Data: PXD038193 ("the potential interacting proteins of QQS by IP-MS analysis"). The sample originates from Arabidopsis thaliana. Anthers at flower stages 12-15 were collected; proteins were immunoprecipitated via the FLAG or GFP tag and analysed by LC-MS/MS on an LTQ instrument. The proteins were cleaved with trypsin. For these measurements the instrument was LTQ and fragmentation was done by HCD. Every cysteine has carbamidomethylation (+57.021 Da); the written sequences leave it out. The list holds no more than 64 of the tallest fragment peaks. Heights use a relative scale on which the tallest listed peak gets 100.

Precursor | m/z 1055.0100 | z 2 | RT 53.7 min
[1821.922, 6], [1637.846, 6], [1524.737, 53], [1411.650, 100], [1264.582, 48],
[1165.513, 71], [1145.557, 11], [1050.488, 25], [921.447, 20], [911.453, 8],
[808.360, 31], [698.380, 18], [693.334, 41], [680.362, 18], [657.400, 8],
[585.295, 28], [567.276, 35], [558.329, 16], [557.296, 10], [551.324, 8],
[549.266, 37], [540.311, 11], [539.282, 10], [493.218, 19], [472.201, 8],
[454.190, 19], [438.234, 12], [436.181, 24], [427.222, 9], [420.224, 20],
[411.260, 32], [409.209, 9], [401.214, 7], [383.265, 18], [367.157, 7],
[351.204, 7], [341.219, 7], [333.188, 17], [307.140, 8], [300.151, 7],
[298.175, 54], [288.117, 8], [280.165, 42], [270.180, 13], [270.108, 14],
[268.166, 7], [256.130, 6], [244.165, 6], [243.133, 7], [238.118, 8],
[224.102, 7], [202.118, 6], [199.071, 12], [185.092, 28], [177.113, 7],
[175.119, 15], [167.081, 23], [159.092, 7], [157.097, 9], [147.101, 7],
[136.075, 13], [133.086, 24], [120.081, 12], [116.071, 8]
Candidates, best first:
* ESAPSIIFVDEIDSLCGTR (confidence 0.99)
Molecular formula: C90H145N23O33S
Theoretical neutral mass: 2108.0096 Da
Precursor mass error: -2.0 ppm
Bond coverage: 13 of 18
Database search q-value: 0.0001
Order not shown by the fragments: E1-A3, P4-S5, S14-L15, G17-T18
Fragment ions:
120.081: F immonium
157.097: internal-PS-CO
167.081: internal-PS-H2O
175.119: y1
185.092: internal-PS
199.071: b2-H2O
238.118: internal-SAP-H2O
243.133: internal-EI
256.130: internal-SAP
270.108: b3-H2O
280.165: internal-PSI-H2O
288.117: b3
298.175: internal-PSI
333.188: y3
367.157: b4-H2O
411.260: internal-PSII
454.190: b5-H2O
472.201: b5
493.218: y4
558.329: internal-PSIIF
567.276: b6-H2O
657.400: internal-PSIIFV
680.362: b7-H2O
693.334: y6
808.360: y7
911.453: y16++
921.447: y8
1050.488: y9
1165.513: y10
1264.582: y11
1411.650: y12
1524.737: y13